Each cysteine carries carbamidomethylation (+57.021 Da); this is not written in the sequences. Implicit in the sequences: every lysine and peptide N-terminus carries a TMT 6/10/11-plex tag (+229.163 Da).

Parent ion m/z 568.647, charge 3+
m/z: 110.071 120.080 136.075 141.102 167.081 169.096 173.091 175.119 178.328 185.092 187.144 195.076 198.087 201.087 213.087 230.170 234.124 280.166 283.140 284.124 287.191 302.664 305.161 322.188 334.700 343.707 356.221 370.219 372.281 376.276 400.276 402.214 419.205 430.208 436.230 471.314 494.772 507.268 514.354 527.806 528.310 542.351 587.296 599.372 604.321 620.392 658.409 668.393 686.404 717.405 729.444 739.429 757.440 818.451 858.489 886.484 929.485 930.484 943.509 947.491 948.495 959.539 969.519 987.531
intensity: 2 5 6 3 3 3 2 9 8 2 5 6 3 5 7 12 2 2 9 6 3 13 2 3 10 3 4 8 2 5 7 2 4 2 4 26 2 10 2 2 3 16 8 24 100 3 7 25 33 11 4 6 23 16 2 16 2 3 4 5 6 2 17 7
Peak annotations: 175.119 y1 | 322.188 y2 | 436.230 y3 | 507.268 y4 | 604.321 y5 | 302.664 y5(2+) | 717.405 y6 | 818.451 y7 | 947.491 y8 | 287.191 b1 | 400.276 b2 | 471.314 b3 | 542.351 b4 | 599.372 b5 | 686.404 b6 | 757.440 b7 | 886.484 b8 | 987.531 b9 | 305.161 y2-NH3 | 419.205 y3-NH3 | 587.296 y5-NH3 | 929.485 y8-H2O | 668.393 b6-H2O | 739.429 b7-H2O | 969.519 b9-H2O | 372.281 a2 | 514.354 a4 | 658.409 a6 | 729.444 a7 | 858.489 a8 | 959.539 a9 | 141.102 internal-PA-CO | 169.096 internal-PA | 173.091 internal-AE-CO | 201.087 internal-AE | 283.140 internal-PAN | 430.208 internal-PANF | 120.080 imm. F | 230.170 whole tag | 948.495 y8 isotope
Likeliest peptide: GLAAGSAETLPANFR
Confidence: secure
Mods: only the fixed ones | Calculated monoisotopic mass: 1702.9205 Da | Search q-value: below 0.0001 | Source protein: Liprin-alpha-1 (PPFIA1, Q13136) | Species: Homo sapiens | Residues the ladder does not order: none

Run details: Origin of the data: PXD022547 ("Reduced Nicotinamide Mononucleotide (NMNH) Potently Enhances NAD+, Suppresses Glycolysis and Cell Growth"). Sample species: Homo sapiens. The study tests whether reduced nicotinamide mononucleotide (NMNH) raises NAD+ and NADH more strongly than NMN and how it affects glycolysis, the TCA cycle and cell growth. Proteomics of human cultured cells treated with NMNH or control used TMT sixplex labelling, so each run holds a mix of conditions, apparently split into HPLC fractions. Cleaved with trypsin. Fragmentation: HCD; instrument: Orbitrap Fusion Lumos.